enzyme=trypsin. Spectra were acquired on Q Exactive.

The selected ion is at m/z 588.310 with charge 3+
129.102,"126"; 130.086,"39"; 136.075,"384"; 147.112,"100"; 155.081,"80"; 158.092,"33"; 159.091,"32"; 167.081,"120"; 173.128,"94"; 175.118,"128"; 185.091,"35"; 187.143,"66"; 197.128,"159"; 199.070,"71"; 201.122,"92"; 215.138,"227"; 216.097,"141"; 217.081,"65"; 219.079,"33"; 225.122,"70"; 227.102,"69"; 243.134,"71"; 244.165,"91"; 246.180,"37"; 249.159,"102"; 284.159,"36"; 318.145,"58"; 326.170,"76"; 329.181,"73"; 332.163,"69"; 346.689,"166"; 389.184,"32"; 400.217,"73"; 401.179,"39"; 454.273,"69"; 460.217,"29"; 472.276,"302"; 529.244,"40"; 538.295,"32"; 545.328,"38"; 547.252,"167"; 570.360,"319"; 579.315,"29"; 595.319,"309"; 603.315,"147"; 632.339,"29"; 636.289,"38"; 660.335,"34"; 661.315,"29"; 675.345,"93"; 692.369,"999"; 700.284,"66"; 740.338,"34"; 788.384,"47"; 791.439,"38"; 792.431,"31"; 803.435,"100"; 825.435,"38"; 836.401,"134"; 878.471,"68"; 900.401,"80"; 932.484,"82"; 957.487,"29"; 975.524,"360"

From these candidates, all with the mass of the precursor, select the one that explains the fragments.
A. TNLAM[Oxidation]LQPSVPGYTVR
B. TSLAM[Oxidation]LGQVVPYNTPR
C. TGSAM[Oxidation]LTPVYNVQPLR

The answer is A. Matched b and y fragment ions: 13 for A, 1 for B and 1 for C.

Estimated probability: 99%
Assignments: imm(Y) at 136.075; internal-PG at 155.081; y1-NH3 at 158.092; internal-PS-H2O at 167.081; internal-TV-CO at 173.128; y1 at 175.118; internal-PS at 185.091; internal-VP at 197.128; b2-NH3 at 199.070; internal-TV at 201.122; b2 at 216.097; internal-AM[Oxidation] at 219.079; internal-PSV at 284.159; internal-PGY at 318.145; b3 at 329.181; internal-LAM[Oxidation] at 332.163; y6²⁺ at 346.689; internal-M[Oxidation]LQ at 389.184; b4 at 400.217; internal-AM[Oxidation]LQ at 460.217; b5-H2O at 529.244; y4 at 538.295; b5 at 547.252; y5 at 595.319; a6 at 632.339; b6 at 660.335; y6-NH3 at 675.345; y6 at 692.369; y7 at 791.439; y8 at 878.471; y9 at 975.524